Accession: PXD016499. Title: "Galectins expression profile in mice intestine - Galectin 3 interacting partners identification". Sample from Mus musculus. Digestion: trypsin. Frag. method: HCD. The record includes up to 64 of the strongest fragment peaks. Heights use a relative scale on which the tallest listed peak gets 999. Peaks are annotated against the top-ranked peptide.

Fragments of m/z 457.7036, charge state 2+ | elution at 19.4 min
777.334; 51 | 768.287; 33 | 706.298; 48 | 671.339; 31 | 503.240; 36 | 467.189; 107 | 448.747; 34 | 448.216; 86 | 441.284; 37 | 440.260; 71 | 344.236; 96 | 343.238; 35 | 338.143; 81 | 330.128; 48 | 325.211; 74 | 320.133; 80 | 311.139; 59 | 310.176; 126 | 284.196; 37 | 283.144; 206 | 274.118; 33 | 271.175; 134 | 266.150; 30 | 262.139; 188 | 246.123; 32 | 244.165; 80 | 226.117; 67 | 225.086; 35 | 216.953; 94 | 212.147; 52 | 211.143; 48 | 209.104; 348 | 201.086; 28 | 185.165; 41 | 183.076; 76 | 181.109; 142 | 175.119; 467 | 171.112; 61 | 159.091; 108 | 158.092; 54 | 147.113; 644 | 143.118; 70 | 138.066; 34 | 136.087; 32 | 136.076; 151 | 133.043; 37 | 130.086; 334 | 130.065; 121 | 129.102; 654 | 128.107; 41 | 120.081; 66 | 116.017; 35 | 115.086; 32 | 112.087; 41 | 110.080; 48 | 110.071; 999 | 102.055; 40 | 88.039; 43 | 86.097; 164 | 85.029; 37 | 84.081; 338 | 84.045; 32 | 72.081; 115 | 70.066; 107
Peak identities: 147.113: y(1) +K, 262.139: y(2) +D, 448.216: y(3) +W, 706.298: y(5) +EE, 777.334: y(6) +A, 209.104: b(2) +HA, 338.143: b(3) +E, 467.189: b(4) +E, 768.287: b(6) +WD, 129.102: y(1)-H2O, 130.086: y(1)-NH3, 320.133: b(3)-H2O, 181.109: a(2), 183.076: internal-AE-H2O, 201.086: internal-AE, 330.128: internal-AEE, 84.045: immonium E-H2O, 84.081: immonium K-NH3, 88.039: immonium D, 102.055: immonium E, 110.071: immonium H, 159.091: immonium W
Putative peptide: HAEEWDK
ID confidence: 0.99
Molecular formula: C40H55N11O14 | Precursor error: -0.4 ppm | Share of listed intensity explained: 58% | Bonds covered: 6 of 6 | Protein match: Amine oxidase [flavin-containing] A (Maoa, Q64133) | Protein's organism: Mus musculus | Neutral mass: 913.393 Da | Residues whose order the peaks leave open: none